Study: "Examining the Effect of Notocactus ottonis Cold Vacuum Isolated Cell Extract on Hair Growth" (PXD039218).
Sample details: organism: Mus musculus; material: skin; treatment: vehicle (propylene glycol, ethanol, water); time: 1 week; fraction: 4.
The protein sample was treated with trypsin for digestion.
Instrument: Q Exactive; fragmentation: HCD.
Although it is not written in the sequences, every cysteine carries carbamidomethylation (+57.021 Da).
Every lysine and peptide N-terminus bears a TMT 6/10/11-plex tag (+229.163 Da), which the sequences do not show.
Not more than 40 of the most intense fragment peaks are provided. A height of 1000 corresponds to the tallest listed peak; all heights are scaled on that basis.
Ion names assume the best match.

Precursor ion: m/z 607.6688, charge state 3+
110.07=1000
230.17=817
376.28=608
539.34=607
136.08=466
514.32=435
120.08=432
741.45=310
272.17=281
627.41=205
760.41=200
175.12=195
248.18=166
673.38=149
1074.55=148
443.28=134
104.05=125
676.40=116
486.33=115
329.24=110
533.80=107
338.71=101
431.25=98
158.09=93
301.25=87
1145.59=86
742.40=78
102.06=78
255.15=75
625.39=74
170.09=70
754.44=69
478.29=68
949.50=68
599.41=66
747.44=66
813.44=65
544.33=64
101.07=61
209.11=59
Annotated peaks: y1 at 376.28, y2 at 539.34, y3 at 676.40, y3(2+) at 338.71, y4 at 747.44, y6 at 949.50, b1 at 329.24, b2 at 443.28, b3 at 514.32, b4 at 627.41, b5 at 741.45, b8 at 1074.55, b9 at 1145.59, a1 at 301.25, a3 at 486.33, a4 at 599.41, int. AH at 209.11, M immonium at 104.05, H immonium at 110.07, Y immonium at 136.08, cleaved tag at 230.17
Leading candidate: VNAINMSDAHYK (confident, 99%)
Error: +10.4 ppm | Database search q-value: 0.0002 | Neutral mass: 1819.985 Da | Order not fixed by the main ion series: S7-D8